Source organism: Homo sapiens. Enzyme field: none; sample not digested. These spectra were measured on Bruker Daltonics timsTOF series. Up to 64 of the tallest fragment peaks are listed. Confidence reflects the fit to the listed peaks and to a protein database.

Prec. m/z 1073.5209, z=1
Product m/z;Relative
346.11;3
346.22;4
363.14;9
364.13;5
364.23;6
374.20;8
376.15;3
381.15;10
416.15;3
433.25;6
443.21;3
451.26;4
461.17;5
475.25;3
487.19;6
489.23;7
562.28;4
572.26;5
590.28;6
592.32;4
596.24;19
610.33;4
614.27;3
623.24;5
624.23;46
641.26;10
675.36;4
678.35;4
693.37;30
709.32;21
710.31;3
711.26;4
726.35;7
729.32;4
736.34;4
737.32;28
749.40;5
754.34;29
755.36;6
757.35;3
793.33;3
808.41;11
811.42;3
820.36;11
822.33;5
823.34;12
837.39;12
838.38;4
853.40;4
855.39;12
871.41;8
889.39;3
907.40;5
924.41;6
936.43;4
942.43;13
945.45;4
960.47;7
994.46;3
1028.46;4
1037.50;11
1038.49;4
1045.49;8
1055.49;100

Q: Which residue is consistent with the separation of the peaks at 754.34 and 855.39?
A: Difference 101.05, in line with threonine (T) (residue mass 101.05).

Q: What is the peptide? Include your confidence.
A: QHDPYITSI
Assignment confidence: near certain, 99%
Could also be: none

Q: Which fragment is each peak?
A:
int(PYI) 374.20
int(DPY) 376.15
b3 381.15
y4 433.25
b4-NH3 461.17
int(PYIT) 475.25
int(DPYI) 489.23
int(PYITS) 562.28
b5-H2O 623.24
b5-NH3 624.23
b5 641.26
y6-H2O 675.36
y6 693.37
a6 726.35
b6-H2O 736.34
b6-NH3 737.32
b6 754.34
b6 isotope 755.36
y7 808.41
b7-H2O 837.39
b7-NH3 838.38
b7 855.39
b8-H2O 924.41
b8 942.43
y8 945.45
p-H2O 1055.49

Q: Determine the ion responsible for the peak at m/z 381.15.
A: It is b3 at m/z 381.15: the first 3 residues (QHD), charge 1+.

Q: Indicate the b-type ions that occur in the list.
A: b3, b5, b6, b7 and b8.

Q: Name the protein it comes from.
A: mRNA-decapping enzyme 1A (DCP1A, Q9NPI6), residues 18 to 26.